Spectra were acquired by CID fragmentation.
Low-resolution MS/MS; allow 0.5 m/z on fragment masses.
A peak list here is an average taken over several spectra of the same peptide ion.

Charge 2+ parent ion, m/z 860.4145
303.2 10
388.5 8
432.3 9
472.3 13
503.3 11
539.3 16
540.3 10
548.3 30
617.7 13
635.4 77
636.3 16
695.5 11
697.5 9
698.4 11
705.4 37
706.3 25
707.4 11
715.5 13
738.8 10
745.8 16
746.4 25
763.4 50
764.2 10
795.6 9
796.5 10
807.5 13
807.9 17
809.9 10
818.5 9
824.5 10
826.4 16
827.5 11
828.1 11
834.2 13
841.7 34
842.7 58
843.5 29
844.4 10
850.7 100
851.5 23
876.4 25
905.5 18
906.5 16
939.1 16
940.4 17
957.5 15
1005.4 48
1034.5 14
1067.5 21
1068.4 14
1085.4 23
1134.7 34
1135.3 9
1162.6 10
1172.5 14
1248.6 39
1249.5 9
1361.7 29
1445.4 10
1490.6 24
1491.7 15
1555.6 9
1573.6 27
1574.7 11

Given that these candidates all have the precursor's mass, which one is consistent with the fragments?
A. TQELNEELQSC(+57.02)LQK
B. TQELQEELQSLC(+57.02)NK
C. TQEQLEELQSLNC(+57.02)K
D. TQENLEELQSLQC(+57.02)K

Candidate A, TQELNEELQSC(+57.02)LQK.

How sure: secure
Explained peaks: y5 = 635.4 | y6 = 763.4 | y8 = 1005.4 | y10 = 1248.6 | y9 = 1134.7 | y4 = 548.3 | y11 = 1361.7 | b13 = 1573.6 | y7 = 876.4 | y12 = 1490.6 | b9 = 1085.4 | b9-H2O = 1067.5 | b8-NH3 = 940.4 | b7-H2O = 826.4 | y12++ = 745.8 | y5 M+1 = 636.3 | b8 = 957.5 | y12 M+1 = 1491.7 | b9-H2O M+1 = 1068.4 | b10 = 1172.5 | b6 = 715.5 | b4 = 472.3 | b6-NH3 = 698.4 | y8++ = 503.3 | b13 M+1 = 1574.7 | b7-H2O M+1 = 827.5 | y13++ = 809.9 | b13-H2O = 1555.6 | y10 M+1 = 1249.5 | b6-H2O = 697.5 | y3 = 388.5